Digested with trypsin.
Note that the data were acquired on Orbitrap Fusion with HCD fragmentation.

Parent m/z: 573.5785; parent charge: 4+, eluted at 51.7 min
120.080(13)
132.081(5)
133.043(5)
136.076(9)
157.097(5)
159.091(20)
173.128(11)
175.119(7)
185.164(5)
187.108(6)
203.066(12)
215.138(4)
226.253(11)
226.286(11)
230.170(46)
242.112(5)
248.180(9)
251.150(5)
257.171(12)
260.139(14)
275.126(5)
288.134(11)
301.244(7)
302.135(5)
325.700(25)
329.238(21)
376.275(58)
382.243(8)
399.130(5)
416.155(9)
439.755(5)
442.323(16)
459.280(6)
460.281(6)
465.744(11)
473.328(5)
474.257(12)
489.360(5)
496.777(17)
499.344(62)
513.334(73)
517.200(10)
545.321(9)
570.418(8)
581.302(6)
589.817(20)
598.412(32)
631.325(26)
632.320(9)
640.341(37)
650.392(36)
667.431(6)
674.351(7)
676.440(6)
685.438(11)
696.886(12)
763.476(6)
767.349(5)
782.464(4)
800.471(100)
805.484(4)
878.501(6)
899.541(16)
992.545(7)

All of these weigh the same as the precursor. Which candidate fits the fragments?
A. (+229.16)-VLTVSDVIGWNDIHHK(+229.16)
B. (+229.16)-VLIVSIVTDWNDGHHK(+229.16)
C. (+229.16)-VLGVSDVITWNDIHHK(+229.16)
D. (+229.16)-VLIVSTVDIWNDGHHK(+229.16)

It's C: (+229.16)-VLGVSDVITWNDIHHK(+229.16). Series b and y, matched ions: 14 for A, 7 for B, 21 for C and 7 for D.

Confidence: 0.99
Interpreted peaks: 376.275 y1+, 513.334 y2+, 257.171 y2++, 650.392 y3+, 325.700 y3++, 763.476 y4+, 382.243 y4++, 878.501 y5+, 439.755 y5++, 992.545 y6+, 496.777 y6++, 589.817 y7++, 640.341 y8++, 696.886 y9++, 329.238 b1+, 442.323 b2+, 499.344 b3+, 598.412 b4+, 685.438 b5+, 800.471 b6+, 899.541 b7+, 581.302 y7-NH3++, 667.431 b5-H2O+, 782.464 b6-H2O+, 301.244 a1+, 570.418 a4+, 157.097 internal-GV, 187.108 internal-VS, 203.066 internal-SD, 215.138 internal-IT, 251.150 internal-IH, 260.139 internal-TW-CO, 275.126 internal-HH, 288.134 internal-TW, 302.135 internal-VSD, 416.155 internal-WND, 517.200 internal-TWND, 159.091 Imm-W, 230.170 cleaved tag